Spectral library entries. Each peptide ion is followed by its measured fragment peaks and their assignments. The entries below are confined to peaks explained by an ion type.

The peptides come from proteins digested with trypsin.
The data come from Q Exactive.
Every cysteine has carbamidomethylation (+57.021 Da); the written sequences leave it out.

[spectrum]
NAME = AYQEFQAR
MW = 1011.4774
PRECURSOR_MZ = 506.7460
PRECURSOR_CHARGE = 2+
|mass|Intensity|label|
|-----|-----|-----|
|175.118|232|y_1|
|207.112|999|a_2|
|235.106|174|b_2|
|246.155|207|y_2|
|374.214|111|y_3|
|380.688|414|y_6-H2O++|
|521.281|583|y_4|
|650.323|754|y_5|
|760.367|50|y_6-H2O|
|761.354|275|y_6-NH3|
|778.381|851|y_6|
ID confidence: confident, 99%

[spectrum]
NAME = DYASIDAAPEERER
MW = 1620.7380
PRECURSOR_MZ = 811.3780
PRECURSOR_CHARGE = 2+
|mass|Intensity|label|
|-----|-----|-----|
|175.118|159|y_1|
|251.101|167|a_2|
|279.096|163|b_2|
|350.133|97|b_3|
|419.155|76|b_4-H2O|
|437.164|39|b_4|
|479.238|999|y_8++|
|589.303|43|y_4|
|672.324|37|y_12++|
|753.858|492|y_13++|
|754.359|496|y_13++ 13C|
|798.373|115|y_6-NH3|
|802.372|67|precursor-H2O++|
|802.862|113|precursor-NH3++|
|815.394|66|y_6|
|957.466|42|y_8|
|1055.470|59|y_9-NH3|
ID confidence: confident, 99%